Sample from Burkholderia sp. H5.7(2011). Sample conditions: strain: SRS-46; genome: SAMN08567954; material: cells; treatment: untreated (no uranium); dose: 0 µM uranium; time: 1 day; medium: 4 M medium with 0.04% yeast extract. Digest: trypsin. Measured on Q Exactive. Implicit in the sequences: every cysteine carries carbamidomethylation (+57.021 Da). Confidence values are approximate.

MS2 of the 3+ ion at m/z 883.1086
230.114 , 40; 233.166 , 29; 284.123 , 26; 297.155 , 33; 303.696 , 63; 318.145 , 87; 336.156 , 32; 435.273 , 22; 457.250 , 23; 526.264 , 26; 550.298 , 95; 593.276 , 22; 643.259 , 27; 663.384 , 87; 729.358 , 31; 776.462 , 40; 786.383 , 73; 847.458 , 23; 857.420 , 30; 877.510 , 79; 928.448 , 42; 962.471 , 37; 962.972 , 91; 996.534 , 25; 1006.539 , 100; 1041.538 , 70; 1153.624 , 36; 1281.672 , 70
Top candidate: STFIAGFPGETEEQFETLLDFIR (good)
Chemical formula: C122H179N27O39
Explained intensity: 54%
Cleavages seen: 10 of 22
Measured neutral mass: 2646.304 Da
What each peak is: 435.273 [y3], 550.298 [y4], 663.384 [y5], 776.462 [y6], 877.510 [y7], 1006.539 [y8], 1153.624 [y9], 1281.672 [y10], 962.471 [y16++], 336.156 [b3], 318.145 [b3-H2O], 284.123 [int PGE], 643.259 [int PGETEE]